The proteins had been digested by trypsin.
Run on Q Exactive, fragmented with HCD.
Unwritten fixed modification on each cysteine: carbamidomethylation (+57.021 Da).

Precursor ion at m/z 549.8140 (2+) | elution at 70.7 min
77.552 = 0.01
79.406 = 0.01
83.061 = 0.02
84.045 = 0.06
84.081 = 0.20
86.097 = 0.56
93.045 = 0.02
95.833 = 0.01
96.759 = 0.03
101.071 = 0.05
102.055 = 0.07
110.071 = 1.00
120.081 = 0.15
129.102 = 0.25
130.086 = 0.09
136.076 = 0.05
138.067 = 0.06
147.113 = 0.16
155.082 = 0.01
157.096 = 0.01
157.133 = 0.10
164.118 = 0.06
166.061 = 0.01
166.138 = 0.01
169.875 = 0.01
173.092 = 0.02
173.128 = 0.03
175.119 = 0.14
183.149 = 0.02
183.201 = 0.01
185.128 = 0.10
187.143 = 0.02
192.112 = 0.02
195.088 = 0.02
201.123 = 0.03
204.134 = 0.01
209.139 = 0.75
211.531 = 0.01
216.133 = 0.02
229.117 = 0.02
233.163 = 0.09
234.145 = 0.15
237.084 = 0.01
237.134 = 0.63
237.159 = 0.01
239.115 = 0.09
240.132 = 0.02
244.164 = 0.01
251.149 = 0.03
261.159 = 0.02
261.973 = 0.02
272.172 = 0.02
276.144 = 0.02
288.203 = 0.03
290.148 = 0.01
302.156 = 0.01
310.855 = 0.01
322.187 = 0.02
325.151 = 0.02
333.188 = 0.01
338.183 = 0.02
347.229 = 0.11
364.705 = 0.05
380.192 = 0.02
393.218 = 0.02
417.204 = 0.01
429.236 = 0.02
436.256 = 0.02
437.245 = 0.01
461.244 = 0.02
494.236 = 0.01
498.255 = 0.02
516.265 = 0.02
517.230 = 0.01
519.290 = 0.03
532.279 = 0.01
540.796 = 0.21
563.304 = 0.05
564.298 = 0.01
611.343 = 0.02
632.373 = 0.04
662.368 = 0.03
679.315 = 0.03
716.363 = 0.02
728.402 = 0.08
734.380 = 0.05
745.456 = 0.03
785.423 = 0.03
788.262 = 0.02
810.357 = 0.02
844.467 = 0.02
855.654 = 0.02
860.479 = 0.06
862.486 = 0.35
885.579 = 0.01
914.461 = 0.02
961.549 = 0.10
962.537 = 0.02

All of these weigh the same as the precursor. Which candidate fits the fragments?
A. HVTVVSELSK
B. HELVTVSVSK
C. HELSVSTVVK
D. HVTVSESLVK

A. Match counts for b and y ions: 10 for A, 4 for B, 3 for C and 7 for D.

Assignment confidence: very strong, 99%
Peaks accounted for:
y1	147.113
y2	234.145
y3	347.229
y5	563.304
y6	662.368
y8	862.486
y9	961.549
b2	237.134
b3	338.183
b4	437.245
y1-H2O	129.102
y1-NH3	130.086
y2-H2O	216.133
b7-H2O	734.380
a2	209.139
VT-CO internal	173.128
VT internal	201.123
VSEL internal	429.236
imm E-H2O	84.045
imm K-NH3	84.081
imm L/I	86.097
imm E	102.055
imm H	110.071